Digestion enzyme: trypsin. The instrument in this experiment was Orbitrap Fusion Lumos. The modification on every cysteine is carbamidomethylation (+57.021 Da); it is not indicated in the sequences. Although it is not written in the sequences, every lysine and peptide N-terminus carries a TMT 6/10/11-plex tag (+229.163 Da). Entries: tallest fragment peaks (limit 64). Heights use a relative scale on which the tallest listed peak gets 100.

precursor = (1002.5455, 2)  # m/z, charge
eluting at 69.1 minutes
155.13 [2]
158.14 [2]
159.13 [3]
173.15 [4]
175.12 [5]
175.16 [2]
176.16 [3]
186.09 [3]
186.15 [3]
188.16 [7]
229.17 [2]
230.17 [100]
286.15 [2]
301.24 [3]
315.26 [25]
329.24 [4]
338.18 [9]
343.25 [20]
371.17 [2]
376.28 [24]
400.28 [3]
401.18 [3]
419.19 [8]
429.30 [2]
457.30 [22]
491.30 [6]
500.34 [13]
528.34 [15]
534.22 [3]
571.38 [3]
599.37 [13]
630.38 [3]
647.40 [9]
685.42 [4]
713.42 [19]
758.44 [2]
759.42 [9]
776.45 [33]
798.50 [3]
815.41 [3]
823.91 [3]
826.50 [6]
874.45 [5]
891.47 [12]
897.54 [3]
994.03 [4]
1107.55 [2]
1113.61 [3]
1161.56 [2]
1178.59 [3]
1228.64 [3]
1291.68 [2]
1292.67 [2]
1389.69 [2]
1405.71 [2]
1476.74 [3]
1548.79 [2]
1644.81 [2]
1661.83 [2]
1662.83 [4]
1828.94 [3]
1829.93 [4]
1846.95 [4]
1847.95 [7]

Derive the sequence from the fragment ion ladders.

Precursor at m/z 1002.5455 and 2+, hence neutral mass 2003.076 Da.

From a start of water plus a proton (19.018), the y ions read from the C-terminal end:
y1 376.28: +357.26 = K(+229.16)
y2 491.30: +115.02 = D
y3 647.40: +156.10 = R
y4 776.45: +129.05 = E
y5 891.47: +115.02 = D
y7 1107.55: +216.08 = a gap that could be D + T, or E + S
y8 1178.59: +71.04 = A
y9 1291.68: +113.09 = L/I
y10 1405.71: +114.03 = N
y11 1476.74: +71.03 = A
y13 1661.83: +185.09 = a gap that could be A + N, or G + Q
How far from the last y ion to MH+? 342.25 = L/I with the terminal +229.16

We read the b series from the N-terminus, starting from a proton (1.007):
b1 343.25: +342.24 = L/I with the terminal +229.16
b2 457.30: +114.05 = N
b3 528.34: +71.04 = A
b4 599.37: +71.03 = A
b5 713.42: +114.05 = N
b6 826.50: +113.08 = L/I
b7 897.54: +71.04 = A
b9 1113.61: +216.07 = a gap that could be D + T, or E + S
b10 1228.64: +115.03 = D

Sequence with mass gaps: LNAANLA<gap 216.07>DERDK. Read L as L or I.

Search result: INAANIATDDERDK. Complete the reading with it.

The gap of 216.07 is TD, calculated 216.075.
The peptide's calculated mass is 2003.069 Da.

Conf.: firm, 99%
Peak annotations:
  186.09 int. NA
  230.17 whole tag
  286.15 int. ER
  315.26 a1
  343.25 b1
  371.17 int. NAAN
  376.28 y1
  401.18 int. DER
  429.30 a2
  457.30 b2
  491.30 y2
  500.34 a3
  528.34 b3
  571.38 a4
  599.37 b4
  630.38 y3-NH3
  647.40 y3
  685.42 a5
  713.42 b5
  758.44 y4-H2O
  759.42 y4-NH3
  776.45 y4
  798.50 a6
  826.50 b6
  874.45 y5-NH3
  891.47 y5
  897.54 b7
  994.03 precursor-NH3²⁺
  1107.55 y7
  1113.61 b9
  1161.56 y8-NH3
  1178.59 y8
  1228.64 b10
  1291.68 y9
  1292.67 y9 M+1
  1405.71 y10
  1476.74 y11
  1644.81 y13-NH3
  1661.83 y13